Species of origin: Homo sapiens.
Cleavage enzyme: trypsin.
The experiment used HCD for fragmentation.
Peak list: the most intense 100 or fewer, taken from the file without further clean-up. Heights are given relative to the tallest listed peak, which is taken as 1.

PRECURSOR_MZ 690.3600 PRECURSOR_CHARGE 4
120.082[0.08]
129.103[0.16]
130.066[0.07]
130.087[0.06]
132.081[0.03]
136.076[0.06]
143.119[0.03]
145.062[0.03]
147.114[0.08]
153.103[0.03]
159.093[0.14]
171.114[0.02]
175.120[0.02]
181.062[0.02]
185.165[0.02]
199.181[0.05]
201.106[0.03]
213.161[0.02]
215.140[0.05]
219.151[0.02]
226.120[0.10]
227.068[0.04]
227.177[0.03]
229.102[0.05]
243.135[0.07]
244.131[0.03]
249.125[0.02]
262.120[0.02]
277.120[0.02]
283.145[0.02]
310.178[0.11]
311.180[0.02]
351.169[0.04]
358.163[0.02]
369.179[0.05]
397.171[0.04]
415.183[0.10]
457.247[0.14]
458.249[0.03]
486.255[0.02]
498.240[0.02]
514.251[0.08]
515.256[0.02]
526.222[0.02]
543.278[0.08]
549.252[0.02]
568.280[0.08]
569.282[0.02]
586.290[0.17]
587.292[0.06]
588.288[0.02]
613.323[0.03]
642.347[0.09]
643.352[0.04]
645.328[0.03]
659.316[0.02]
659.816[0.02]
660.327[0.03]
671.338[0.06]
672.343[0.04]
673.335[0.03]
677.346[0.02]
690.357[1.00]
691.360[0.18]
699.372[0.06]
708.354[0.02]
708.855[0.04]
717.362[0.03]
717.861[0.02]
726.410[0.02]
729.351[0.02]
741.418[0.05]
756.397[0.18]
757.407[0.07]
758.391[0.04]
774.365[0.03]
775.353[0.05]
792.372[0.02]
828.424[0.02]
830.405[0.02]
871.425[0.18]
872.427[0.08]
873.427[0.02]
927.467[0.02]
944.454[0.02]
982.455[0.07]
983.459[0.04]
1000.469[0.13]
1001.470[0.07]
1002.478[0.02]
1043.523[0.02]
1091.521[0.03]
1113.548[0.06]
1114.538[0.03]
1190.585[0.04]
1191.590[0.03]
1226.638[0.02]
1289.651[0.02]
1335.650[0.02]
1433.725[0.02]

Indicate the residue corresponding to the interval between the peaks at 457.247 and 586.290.
The match is glutamate (E): gap 129.043, residue mass 129.043.

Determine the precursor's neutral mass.
2757.411 Da, i.e. (m/z − 1.00728) × 4.

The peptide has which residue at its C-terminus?
Lysine, symbol K.

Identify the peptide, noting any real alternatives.
1. GSVFNTWKPMWVVLLEDGIEFYK (firm)

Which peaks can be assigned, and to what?
120.082 F immonium
129.103 y(1)-18
130.087 y(1)-17
136.076 Y immonium
143.119 internal GI-28
145.062 b(2)
147.114 y(1)
159.093 W immonium
171.114 internal GI
185.165 internal VL-28
199.181 internal LL-28
201.106 internal PM-28
213.161 internal VL
215.140 internal LE-28
226.120 b(3)-18
227.177 internal LL
229.102 internal PM
243.135 internal LE
244.131 b(3)
249.125 internal EF-28
262.120 internal FN
277.120 internal EF
310.178 y(2)
311.180 y(2) M+1
358.163 internal LED
415.183 internal PMW
457.247 y(3)
458.249 y(3) M+1
514.251 internal PMWV
515.256 internal PMWV M+1
543.278 internal WKPM
549.252 internal FNTW
568.280 y(4)-18
569.282 y(4)-18 M+1
586.290 y(4)
587.292 y(4) M+1
613.323 internal PMWVV
659.316 b(11)-17^2
659.816 b(11)-17^2 M+1
690.357 prec^4
699.372 y(5)
708.354 b(12)-18^2
708.855 b(12)-18^2 M+1
717.362 b(12)^2
717.861 b(12)^2 M+1
726.410 internal PMWVVL
756.397 y(6)
757.407 y(6) M+1
774.365 b(7)-18
775.353 b(7)-17
792.372 b(7)
871.425 y(7)
872.427 y(7) M+1
873.427 y(7) M+2
982.455 y(8)-18
983.459 y(8)-18 M+1
1000.469 y(8)
1001.470 y(8) M+1
1002.478 y(8) M+2
1113.548 y(9)
1226.638 y(10)

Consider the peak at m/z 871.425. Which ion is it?
The identity of the m/z 871.425 peak is y(7): the last 7 residues (DGIEFYK), charge 1+.

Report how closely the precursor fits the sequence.
Referenced to the computed m/z of 690.3542, the error is +8.4 ppm.